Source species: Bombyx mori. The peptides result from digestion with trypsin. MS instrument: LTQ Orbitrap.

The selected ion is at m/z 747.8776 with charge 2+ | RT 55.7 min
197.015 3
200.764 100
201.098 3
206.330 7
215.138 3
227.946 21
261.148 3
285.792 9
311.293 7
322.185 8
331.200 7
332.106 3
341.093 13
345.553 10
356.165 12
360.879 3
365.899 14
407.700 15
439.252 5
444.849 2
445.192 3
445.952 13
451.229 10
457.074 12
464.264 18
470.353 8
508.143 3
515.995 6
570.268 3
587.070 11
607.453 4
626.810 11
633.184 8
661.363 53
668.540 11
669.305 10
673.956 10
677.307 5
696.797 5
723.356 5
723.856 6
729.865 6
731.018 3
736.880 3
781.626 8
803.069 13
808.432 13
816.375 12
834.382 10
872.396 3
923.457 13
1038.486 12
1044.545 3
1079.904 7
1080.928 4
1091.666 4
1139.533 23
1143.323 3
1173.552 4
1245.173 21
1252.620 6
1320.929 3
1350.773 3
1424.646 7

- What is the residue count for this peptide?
  It has 12 residues.

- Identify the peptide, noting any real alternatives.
  EIITDN[+0.9840]FPIQ[+0.9840]FR
Chance of being right: 0.99

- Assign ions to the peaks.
  215.138 = a2, 322.185 = y2, 332.106 = internal TDN[+0.9840], 439.252 = b4-18, 445.192 = internal ITDN[+0.9840], 451.229 = y3, 570.268 = y9(2+), 626.810 = y10(2+), 661.363 = y5, 669.305 = b6-18, 808.432 = y6, 816.375 = b7-18, 834.382 = b7, 923.457 = y7, 1038.486 = y8, 1139.533 = y9, 1173.552 = b10, 1252.620 = y10

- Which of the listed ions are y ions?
  y2, y3, y5, y6, y7, y8, y9 and y10.

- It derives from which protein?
  30K protein 24 (101735775, H9B457), residues 80 to 91.